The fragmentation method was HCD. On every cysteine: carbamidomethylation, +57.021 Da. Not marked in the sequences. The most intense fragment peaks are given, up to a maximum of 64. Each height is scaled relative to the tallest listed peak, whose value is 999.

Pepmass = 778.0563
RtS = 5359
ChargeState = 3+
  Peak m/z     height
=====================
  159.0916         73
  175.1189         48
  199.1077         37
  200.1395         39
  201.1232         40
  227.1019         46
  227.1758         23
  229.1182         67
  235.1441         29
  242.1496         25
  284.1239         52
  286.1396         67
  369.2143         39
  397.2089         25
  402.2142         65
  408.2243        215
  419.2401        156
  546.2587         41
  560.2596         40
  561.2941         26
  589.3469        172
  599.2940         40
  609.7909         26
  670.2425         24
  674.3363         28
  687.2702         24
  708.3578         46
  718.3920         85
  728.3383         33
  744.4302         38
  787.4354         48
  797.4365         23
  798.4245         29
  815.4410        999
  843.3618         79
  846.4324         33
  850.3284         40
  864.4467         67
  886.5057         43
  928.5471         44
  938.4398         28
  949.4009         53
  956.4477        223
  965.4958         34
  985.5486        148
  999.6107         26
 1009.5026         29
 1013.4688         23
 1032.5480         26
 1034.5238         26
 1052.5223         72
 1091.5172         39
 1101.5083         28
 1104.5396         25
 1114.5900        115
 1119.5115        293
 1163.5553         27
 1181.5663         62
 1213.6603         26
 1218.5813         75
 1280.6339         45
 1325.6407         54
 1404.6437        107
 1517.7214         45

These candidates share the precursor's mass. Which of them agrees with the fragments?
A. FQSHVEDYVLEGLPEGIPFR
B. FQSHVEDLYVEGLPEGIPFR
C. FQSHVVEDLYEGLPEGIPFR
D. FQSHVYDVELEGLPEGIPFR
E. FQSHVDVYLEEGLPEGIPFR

Candidate B: FQSHVEDLYVEGLPEGIPFR. Matched b and y fragment ions: 15 for A, 19 for B, 13 for C, 13 for D and 13 for E.

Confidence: 0.99
Annotation:
175.12,y1
419.24,y3
589.35,y5
718.39,y6
815.44,y7
408.22,y7^2+
985.55,y9
1114.59,y10
1213.66,y11
599.29,b5
728.34,b6
843.36,b7
956.45,b8
1119.51,b9
560.26,b9^2+
1218.58,b10
609.79,b10^2+
1404.64,b12
1517.72,b13
402.21,y3-17
797.44,y7-18
938.44,b8-18
1101.51,b9-18
1091.52,a9
199.11,PE-28 internal
201.12,VE-28 internal
227.10,PE internal
229.12,VE internal
284.12,PEG internal
286.14,VEG internal
397.21,EGLP internal